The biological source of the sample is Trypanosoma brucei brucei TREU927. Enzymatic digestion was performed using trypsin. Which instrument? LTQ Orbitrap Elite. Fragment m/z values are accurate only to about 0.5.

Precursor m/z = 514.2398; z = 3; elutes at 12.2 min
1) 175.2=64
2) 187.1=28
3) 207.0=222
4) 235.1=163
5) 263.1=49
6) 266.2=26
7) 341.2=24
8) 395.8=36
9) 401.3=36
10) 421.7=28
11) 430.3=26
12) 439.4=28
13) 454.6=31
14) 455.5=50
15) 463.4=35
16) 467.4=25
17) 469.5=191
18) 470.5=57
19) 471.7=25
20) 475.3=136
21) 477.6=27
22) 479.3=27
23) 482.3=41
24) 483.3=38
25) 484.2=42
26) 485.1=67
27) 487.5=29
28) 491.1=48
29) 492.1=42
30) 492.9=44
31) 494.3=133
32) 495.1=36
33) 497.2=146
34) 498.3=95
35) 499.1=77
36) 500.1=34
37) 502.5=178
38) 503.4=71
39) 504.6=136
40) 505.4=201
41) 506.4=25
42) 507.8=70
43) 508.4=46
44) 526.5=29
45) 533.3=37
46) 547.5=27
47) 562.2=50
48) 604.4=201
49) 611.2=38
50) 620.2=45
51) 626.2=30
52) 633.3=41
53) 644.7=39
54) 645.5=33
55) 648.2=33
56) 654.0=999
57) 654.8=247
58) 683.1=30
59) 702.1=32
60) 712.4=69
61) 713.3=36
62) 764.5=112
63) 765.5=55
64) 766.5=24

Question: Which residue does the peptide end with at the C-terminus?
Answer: Lysine (K)

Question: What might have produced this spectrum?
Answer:
- SFVNRGESMDEAAK (almost certain)

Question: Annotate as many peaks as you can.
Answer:
207.0,a2
235.1,b2
469.5,y9^2+
504.6,b9^2+
533.3,y5
604.4,b5 or y11^2+
654.0,y12^2+